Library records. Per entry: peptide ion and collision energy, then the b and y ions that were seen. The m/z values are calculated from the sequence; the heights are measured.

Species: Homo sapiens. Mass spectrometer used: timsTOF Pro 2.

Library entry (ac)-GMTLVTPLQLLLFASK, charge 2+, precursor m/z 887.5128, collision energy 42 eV
* 234.145,647 = y2+
* 305.182,1000 = y3+
* 452.250,382 = y4+
* 565.334,346 = y5+
* 678.419,669 = y6+
* 855.464,66 = b8+
* 919.561,456 = y8+
* 1032.645,544 = y9+
* 1129.698,404 = y10+
* 1230.746,338 = y11+
* 1329.814,390 = y12+
* 1442.898,323 = y13+

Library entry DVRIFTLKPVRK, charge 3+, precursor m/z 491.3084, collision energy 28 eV
* 250.171,229 = y4++
* 314.219,282 = y5++
* 366.706,179 = b6++
* 371.204,183 = b3+
* 402.282,177 = y3+
* 421.285,172 = y7++
* 484.288,143 = b4+
* 499.335,1000 = y4+
* 551.361,19 = y9++
* 585.356,210 = b10++
* 627.430,155 = y5+
* 629.411,181 = y10++
* 631.356,132 = b5+
* 732.404,311 = b6+
* 740.514,223 = y6+
* 841.562,57 = y7+
* 845.488,288 = b7+
* 973.583,172 = b8+
* 988.630,183 = y8+

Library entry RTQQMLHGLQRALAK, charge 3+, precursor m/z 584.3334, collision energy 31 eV
* 331.234,252 = y3+
* 386.215,326 = b3+
* 402.271,282 = y4+
* 428.772,508 = y8++
* 448.232,512 = b7++
* 476.743,342 = b8++
* 497.301,1000 = y9++
* 514.273,392 = b4+
* 533.285,455 = b9++
* 558.372,292 = y5+
* 597.314,399 = b10++
* 645.314,754 = b5+
* 683.393,239 = y12++
* 686.431,455 = y6+
* 710.883,306 = b12++
* 758.398,542 = b6+
* 767.425,558 = b13++
* 799.515,289 = y7+
* 802.944,329 = b14++
* 856.536,501 = y8+
* 895.457,76 = b7+
* 993.595,389 = y9+

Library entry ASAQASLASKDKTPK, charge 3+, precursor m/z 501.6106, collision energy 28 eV
* 244.166,502 = y2+
* 473.308,150 = y4+
* 537.811,632 = y10++
* 573.330,1000 = y11++
* 588.335,383 = y5+
* 629.325,539 = b7+
* 672.878,549 = y13++
* 678.859,730 = b14++
* 716.394,534 = y14++
* 716.430,632 = y6+
* 803.462,482 = y7+
* 874.499,523 = y8+
* 987.583,420 = y9+
* 1145.652,565 = y11+

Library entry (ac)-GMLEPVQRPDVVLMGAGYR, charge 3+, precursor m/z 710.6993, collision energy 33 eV
* 466.241,1000 = y4+
* 738.898,815 = b13++
* 804.418,68 = b14++
* 829.446,411 = y15++
* 832.929,637 = b15++
* 868.447,918 = b16++
* 893.967,527 = y16++
* 978.490,760 = b18++

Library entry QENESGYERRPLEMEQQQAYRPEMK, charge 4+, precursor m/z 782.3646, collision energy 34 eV
* 278.153,832 = y2+
* 575.787,852 = y9++
* 625.281,733 = b10++
* 660.350,634 = y5+
* 769.858,446 = y12++
* 894.450,772 = y7+
* 924.913,1000 = b15++
* 937.353,713 = b8+
* 939.448,109 = y15++
* 988.942,970 = b16++

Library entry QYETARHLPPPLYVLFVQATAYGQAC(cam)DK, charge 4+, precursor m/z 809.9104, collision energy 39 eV
* 292.129,566 = b2+
* 422.170,481 = y3+
* 493.208,1000 = y4+
* 500.254,735 = b8++
* 507.221,725 = y9++
* 542.740,561 = y10++
* 548.780,577 = b9++
* 606.769,873 = y11++
* 621.266,550 = y5+
* 656.304,476 = y12++
* 678.288,423 = y6+
* 702.375,307 = b12++
* 783.907,656 = b13++
* 833.441,698 = b14++
* 835.914,217 = y15++
* 841.351,323 = y7+
* 889.983,947 = b15++
* 912.388,339 = y8+
* 917.446,58 = y16++
* 963.517,894 = b16++
* 999.501,556 = b8+
* 1013.051,661 = b17++
* 1013.436,222 = y9+
* 1071.040,556 = y19++
* 1084.473,317 = y10+
* 1096.553,328 = b9+
* 1112.599,418 = b19++
* 1163.123,291 = b20++
* 1212.531,534 = y11+
* 1290.659,370 = b11+
* 1311.600,386 = y12+
* 1358.207,249 = y24++
* 1458.668,265 = y13+

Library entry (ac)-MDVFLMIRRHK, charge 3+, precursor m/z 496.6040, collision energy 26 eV
* 284.172,17 = y2+
* 289.085,38 = b2+
* 355.233,21 = y5++
* 388.154,11 = b3+
* 420.753,28 = y6++
* 440.273,16 = y3+
* 477.295,61 = y7++
* 535.222,29 = b4+
* 550.829,304 = y8++
* 600.363,202 = y9++
* 602.820,18 = b9++
* 648.306,13 = b5+
* 657.877,1000 = y10++
* 671.350,29 = b10++
* 840.498,18 = y6+
* 1100.651,17 = y8+

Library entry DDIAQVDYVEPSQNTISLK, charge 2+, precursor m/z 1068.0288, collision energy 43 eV
* 344.145,381 = b3+
* 347.229,776 = y3+
* 415.182,224 = b4+
* 543.241,724 = b5+
* 561.361,1000 = y5+
* 642.309,470 = b6+
* 675.404,769 = y6+
* 757.336,440 = b7+
* 803.462,560 = y7+
* 920.400,567 = b8+
* 987.547,567 = y9+
* 1019.468,418 = b9+
* 1116.589,560 = y10+
* 1148.511,261 = b10+
* 1215.658,604 = y11+
* 1378.721,157 = y12+
* 1493.748,209 = y13+
* 1592.817,343 = y14+

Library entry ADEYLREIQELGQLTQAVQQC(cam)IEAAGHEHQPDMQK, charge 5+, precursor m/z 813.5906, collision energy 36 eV
* 316.114,349 = b3+
* 406.212,608 = y3+
* 479.177,614 = b4+
* 559.777,693 = b9++
* 603.770,560 = y10++
* 618.292,759 = y5+
* 624.299,1000 = b10++
* 639.288,554 = y11++
* 680.841,681 = b11++
* 709.352,500 = b12++
* 739.328,566 = y13++
* 748.362,554 = b6+
* 773.381,133 = b13++
* 795.870,735 = y14++
* 829.923,657 = b14++
* 875.885,650 = y15++
* 877.405,524 = b7+
* 880.447,385 = b15++
* 939.915,548 = y16++
* 979.995,657 = b17++
* 990.489,668 = b8+
* 1003.944,361 = y17++
* 1053.478,398 = y18++
* 1088.997,916 = y19++
* 1118.548,506 = b9+
* 1203.550,355 = y21++
* 1206.532,54 = y10+
* 1247.590,253 = b10+
* 1360.674,241 = b11+